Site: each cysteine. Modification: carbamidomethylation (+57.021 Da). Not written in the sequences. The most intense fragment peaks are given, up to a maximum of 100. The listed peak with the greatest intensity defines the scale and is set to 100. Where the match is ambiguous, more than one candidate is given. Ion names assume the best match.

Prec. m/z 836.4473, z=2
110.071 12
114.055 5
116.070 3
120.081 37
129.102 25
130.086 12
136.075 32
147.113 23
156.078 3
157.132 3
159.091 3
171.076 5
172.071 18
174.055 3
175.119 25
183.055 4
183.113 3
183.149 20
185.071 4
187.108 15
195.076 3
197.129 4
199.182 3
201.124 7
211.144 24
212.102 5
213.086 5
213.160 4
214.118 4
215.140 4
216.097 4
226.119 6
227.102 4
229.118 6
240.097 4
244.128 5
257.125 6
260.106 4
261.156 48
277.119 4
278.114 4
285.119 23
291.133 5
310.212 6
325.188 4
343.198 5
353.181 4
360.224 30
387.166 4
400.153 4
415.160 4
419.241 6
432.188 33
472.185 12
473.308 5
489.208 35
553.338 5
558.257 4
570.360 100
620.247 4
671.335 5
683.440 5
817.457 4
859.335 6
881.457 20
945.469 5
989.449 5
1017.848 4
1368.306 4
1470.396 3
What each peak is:
- y1 +K, 147.113
- y2 +N, 261.156
- y3 +V, 360.224
- y4 +I, 473.308
- y5 +P, 570.360
- y6 +I, 683.440
- b1 +(+42.01)-A, 114.055
- b2 +G, 171.076
- b3 +N, 285.119
- b4 +F, 432.188
- b5 +G, 489.208
- b6 +M, 620.247
- b9 +QQL, 989.449
- y1-18, 129.102
- y1-17, 130.086
- y2-17, 244.128
- y3-17, 343.198
- y5-17, 553.338
- b4-17, 415.160
- b5-17, 472.185
- b8-17, 859.335
- a3, 257.125
- internal-GN, 172.071
- internal-IP-28, 183.149
- internal-IP, 211.144
- internal-IV, 213.160
- internal-VN, 214.118
- internal-MQ, 260.106
- internal-PIV, 310.212
- immonium F, 120.081
Best candidate: (+42.01)-AGNFGMQQLIPIVNK - high
Modifications: acetylation on the N-terminus; Theoretical neutral mass: 1670.8814 Da; Mass error: -0.8 ppm; Matched intensity: 67%; Neutral mass: 1670.880 Da; Order not shown by the fragments: Q7-L9

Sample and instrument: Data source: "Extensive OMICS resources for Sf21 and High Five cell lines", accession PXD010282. Species listed for the study: Spodoptera frugiperda and Trichoplusia ni. Peptides were produced with trypsin as the protease. Where isotope peaks gave a fragment's charge, it was converted to its singly charged m/z.